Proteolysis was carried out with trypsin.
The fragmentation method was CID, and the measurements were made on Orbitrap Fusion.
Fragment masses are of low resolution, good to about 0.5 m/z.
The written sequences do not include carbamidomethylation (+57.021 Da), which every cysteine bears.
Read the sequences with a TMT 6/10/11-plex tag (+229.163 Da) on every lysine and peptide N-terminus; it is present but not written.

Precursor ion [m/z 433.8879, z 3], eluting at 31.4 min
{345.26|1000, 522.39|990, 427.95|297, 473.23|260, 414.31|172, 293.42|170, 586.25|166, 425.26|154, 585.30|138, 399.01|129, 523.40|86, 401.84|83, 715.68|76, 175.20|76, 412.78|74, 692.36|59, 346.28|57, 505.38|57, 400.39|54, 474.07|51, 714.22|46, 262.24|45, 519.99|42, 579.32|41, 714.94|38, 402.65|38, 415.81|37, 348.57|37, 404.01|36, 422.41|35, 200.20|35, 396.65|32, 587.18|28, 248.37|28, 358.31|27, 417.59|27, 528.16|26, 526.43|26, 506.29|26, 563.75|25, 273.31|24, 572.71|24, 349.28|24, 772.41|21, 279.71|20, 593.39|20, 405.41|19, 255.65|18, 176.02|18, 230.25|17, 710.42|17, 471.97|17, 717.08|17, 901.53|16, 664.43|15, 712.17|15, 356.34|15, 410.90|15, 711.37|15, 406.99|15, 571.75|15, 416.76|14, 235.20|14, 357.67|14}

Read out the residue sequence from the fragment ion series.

With m/z 433.8879 and charge 3+, the precursor has a neutral mass of 1298.642 Da.

y ions read from the C-terminal end; the starting point is water plus a proton (19.018):
y1 175.20: +156.18 = R
y2 262.24: +87.04 = S
y3 399.01: +136.77 = H
y4 528.16: +129.15 = E
y5 585.30: +57.14 = G
y6 714.22: +128.92 = E
Mass difference, last y ion to MH+: 585.43 = residues not identified by this step

For the b series, read from the N-terminus and start from a proton (1.007):
b2 473.23: +472.22 = perhaps D + Q, or E + N, or G + W, or R + S, after taking off the terminal +229.16 (order unknown)
b3 586.25: +113.02 = L/I
b 772.41: +186.16 = perhaps W, or A + D, or E + G, or S + V (order unknown)

These steps get as far as [gap 472.22]LEGEHSR, leaving the gaps open. I and L are not distinguished.

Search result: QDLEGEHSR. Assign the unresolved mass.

Gap 472.22 -> (tmt)-QD (472.248)
Its calculated mass is 1298.642 Da, and the precursor gives 1298.642.

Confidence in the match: very high, 99%
Marked peaks:
ion	m/z
p-H2O+++	427.95
b2	473.23
y7++	414.31
y5++	293.42
b3	586.25
y5	585.30
y3	399.01
y1	175.20
b2 13C	474.07
y6	714.22
y2	262.24
b3 13C	587.18
y4	528.16
b5	772.41